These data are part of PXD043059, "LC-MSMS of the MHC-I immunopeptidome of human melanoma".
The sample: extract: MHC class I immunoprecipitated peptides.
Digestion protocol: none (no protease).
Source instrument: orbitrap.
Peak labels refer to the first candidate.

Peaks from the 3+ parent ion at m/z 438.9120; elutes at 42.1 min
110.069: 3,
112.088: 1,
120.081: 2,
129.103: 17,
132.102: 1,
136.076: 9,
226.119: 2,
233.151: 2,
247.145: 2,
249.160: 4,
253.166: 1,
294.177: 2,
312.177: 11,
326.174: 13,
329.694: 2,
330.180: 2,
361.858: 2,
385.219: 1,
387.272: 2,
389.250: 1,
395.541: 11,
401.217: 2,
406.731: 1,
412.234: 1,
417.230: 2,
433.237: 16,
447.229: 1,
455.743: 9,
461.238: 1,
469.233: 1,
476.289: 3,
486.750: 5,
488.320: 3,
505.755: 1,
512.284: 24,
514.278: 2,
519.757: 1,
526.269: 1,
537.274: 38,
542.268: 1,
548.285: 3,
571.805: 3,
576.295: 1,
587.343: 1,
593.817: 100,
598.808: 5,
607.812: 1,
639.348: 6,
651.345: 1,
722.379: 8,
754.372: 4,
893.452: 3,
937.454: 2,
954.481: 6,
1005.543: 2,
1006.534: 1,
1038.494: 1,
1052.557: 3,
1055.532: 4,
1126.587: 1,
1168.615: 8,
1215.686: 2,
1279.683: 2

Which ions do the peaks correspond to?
[(132.102, "y1 +I"), (233.151, "y2 +T"), (389.250, "y3 +R"), (476.289, "y4 +S"), (639.348, "y5 +Y"), (754.372, "y6 +D"), (455.743, "y7 2+ +R"), (512.284, "y8 2+ +L"), (593.817, "y9 2+ +Y"), (893.452, "y7-NH3"), (447.229, "y7-NH3 2+"), (1005.543, "y8-H2O"), (1006.534, "y8-NH3"), (1168.615, "y9-H2O"), (330.180, "b5-NH3 2+"), (433.237, "precursor-NH3 3+"), (385.219, "LRD internal"), (548.285, "YLRD internal"), (112.088, "immonium R-NH3"), (136.076, "immonium Y")]

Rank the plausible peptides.
KYLRDYSRTI
How sure: confident, 99%
Runners-up: none in contention

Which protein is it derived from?
T-complex protein 1 subunit eta (CCT7, Q99832), residues 418 to 427.

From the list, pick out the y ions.
y1, y2, y3, y4, y5, y6, y7, y8 and y9.

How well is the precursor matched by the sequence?
The m/z should be 438.9103 in theory, so the error is +3.8 ppm.